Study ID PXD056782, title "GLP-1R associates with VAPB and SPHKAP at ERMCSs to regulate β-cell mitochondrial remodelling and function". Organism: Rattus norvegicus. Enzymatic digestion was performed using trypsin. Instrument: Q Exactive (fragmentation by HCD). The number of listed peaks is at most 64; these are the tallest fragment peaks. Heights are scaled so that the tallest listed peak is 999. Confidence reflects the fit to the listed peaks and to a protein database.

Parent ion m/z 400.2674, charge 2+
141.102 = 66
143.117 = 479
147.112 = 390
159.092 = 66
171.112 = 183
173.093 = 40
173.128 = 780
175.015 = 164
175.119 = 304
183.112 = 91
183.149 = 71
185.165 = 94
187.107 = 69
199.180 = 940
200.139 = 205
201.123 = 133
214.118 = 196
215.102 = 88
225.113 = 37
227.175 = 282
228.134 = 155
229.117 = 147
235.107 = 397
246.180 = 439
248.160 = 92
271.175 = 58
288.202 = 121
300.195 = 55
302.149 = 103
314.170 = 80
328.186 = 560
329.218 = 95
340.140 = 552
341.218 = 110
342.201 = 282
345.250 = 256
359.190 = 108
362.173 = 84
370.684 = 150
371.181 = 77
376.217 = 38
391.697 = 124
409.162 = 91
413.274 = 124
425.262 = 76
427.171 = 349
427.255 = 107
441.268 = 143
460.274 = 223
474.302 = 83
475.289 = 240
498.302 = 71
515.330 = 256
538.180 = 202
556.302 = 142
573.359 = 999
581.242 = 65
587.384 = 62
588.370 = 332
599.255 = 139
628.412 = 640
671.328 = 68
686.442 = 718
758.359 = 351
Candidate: ILLDVVK (secure)
Modifications: none
Error: -1.6 ppm
Explained intensity: 38%
Bonds covered: 6 of 6
Precursor neutral mass: 798.520 Da
Identified fragments:
147.11  y1
199.18  a2
227.18  b2
246.18  y2
314.17  internal DVV
328.19  internal LDV
342.20  internal LLD
345.25  y3
427.26  internal LDVV
441.27  internal LLDV
460.27  y4
573.36  y5
686.44  y6
Likely co-fragmented peptide: VNILSDMHLR, 3+, precursor 399.89. Ions: y1 175.12, b2 214.12, y2 288.20, y3 425.26, y4 556.30, y5 671.33, y6 758.36